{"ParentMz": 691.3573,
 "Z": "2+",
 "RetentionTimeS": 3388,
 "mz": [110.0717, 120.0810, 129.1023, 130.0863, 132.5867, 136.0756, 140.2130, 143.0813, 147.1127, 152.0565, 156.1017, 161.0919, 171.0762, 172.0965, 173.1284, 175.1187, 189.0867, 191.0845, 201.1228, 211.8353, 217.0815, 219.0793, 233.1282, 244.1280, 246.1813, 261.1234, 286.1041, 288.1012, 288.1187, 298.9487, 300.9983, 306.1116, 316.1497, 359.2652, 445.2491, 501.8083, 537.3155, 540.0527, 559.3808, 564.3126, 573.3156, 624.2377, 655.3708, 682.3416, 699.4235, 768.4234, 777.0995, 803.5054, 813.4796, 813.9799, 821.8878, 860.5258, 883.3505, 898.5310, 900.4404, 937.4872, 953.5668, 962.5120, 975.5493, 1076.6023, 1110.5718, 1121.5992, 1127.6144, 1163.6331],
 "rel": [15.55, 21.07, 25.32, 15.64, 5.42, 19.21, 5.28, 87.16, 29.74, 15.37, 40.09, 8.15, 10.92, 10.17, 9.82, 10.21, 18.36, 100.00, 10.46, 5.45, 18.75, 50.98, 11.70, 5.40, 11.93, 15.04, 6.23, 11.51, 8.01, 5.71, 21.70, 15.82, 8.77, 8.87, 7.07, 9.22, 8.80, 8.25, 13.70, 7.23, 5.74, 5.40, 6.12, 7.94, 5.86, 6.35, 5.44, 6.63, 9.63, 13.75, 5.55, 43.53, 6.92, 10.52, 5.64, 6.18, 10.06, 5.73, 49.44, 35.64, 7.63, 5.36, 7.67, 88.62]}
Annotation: 147.1127 (y1 +K); 246.1813 (y2 +V); 359.2652 (y3 +L); 559.3808 (y4 +K[Lactyl]); 803.5054 (y6 +LM); 860.5258 (y7 +G); 975.5493 (y8 +D); 1076.6023 (y9 +T); 1163.6331 (y10 +S); 219.0793 (b2 +SM); 306.1116 (b3 +S); 129.1023 (y1-H2O); 130.0863 (y1-NH3); 573.3156 (y10-H2O++); 288.1012 (b3-H2O); 191.0845 (a2); 161.0919 (ST-CO internal); 171.0762 (ST-H2O internal); 189.0867 (ST internal); 217.0815 (TD internal); 445.2491 (LMK[Lactyl] internal)
Putative IDs:
1. SMSTDGLMK[Lactyl]LVK (fairly high)
Calculated mass: 1380.6993 Da
Precursor error: +0.6 ppm
Intensity explained: 53%
Cleavages seen: 9 of 11
Measured neutral mass: 1380.700 Da
Order taken from the database: S1-M2, L7-M8

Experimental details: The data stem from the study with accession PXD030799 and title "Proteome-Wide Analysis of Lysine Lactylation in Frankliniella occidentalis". The sample was sourced from Frankliniella sp. BIOUG14947-G11. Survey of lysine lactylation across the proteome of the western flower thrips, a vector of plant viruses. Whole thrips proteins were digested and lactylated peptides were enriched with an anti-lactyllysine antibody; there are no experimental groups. Sample details: material: whole insect; extract: anti-lactyllysine immunoaffinity enrichment. Proteins were digested with trypsin. Run on Q Exactive HF, fragmented with HCD.